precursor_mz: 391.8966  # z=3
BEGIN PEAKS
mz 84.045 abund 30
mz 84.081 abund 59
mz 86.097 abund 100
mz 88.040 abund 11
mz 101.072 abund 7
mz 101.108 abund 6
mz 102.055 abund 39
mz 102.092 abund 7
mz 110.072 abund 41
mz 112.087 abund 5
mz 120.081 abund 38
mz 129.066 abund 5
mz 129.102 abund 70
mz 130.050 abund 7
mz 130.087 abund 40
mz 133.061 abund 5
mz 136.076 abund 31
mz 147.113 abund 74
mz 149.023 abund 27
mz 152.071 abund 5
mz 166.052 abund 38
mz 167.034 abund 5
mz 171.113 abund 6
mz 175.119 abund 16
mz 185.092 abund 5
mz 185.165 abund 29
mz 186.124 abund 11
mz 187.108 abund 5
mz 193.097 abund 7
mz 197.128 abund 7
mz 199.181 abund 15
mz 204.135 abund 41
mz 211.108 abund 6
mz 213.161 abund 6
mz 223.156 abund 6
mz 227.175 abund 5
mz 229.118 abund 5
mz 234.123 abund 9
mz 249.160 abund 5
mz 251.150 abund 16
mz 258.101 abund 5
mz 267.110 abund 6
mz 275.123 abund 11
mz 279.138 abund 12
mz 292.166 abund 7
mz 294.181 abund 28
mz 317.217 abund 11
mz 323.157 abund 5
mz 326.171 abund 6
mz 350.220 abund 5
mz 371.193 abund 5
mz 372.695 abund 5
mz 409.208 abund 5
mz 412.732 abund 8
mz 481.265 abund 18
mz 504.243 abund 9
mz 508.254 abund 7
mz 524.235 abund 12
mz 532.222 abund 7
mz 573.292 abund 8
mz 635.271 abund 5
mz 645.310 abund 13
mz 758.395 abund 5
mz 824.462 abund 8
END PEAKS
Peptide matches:
  VLHHEQLIGK (0.99)
PTMs: none
Molecular formula: C53H88N16O14
Calculated mass: 1172.6666 Da
Mass error: +1.2 ppm
Cleavages seen: 6 of 9
Protein: Protein-tyrosine sulfotransferase A (tpst-1, O77081)
Location: 265-274
Fragment annotation: 147.11 = y1; 204.14 = y2; 317.22 = y3; 824.46 = y7; 412.73 = y7 2+; 481.27 = y8 2+; 213.16 = b2; 350.22 = b3; 372.70 = b6 2+; 129.10 = y1-H2O; 130.09 = y1-NH3; 186.12 = y2-H2O; 187.11 = y2-NH3; 185.17 = a2; 371.19 = internal EQL; 508.25 = internal HEQL; 84.05 = imm. E-H2O; 84.08 = imm. K-NH3; 86.10 = imm. L/I; 101.07 = imm. Q; 101.11 = imm. K; 102.06 = imm. E; 110.07 = imm. H

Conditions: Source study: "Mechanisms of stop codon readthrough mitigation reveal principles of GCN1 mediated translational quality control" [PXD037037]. The study covers Caenorhabditis elegans and Homo sapiens. The protease used was trypsin. Fragmentation: HCD; instrument: Q Exactive HF.